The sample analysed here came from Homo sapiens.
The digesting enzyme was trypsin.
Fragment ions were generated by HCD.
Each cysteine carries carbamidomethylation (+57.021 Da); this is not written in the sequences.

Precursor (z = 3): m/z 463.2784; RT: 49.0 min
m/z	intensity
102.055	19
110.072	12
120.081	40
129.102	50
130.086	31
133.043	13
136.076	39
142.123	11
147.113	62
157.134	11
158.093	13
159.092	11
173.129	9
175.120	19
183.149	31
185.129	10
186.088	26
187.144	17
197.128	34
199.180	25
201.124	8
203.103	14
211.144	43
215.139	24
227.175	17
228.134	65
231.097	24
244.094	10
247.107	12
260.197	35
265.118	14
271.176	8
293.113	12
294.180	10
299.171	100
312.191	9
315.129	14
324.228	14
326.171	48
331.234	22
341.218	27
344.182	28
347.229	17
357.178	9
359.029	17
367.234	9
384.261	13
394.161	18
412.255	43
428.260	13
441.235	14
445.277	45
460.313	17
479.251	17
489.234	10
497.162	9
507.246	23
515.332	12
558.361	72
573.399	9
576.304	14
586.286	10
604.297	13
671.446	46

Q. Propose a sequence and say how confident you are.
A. LTEYPLIINAIK, confident

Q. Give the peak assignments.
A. immonium E = 102.055, y1-18 = 129.102, y1-17 = 130.086, immonium Y = 136.076, y1 = 147.113, a2 = 187.144, b2-18 = 197.128, b2 = 215.139, y2 = 260.197, int. INA = 299.171, int. PLI = 324.228, b3-18 = 326.171, y3 = 331.234, int. IIN = 341.218, b3 = 344.182, int. TEY = 394.161, int. IINA = 412.255, y4 = 445.277, a4 = 479.251, b4-18 = 489.234, b4 = 507.246, y5 = 558.361, a5 = 576.304, b5-18 = 586.286, b5 = 604.297, y6 = 671.446

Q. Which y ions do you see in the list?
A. y1, y2, y3, y4, y5 and y6.

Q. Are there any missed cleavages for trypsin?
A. No.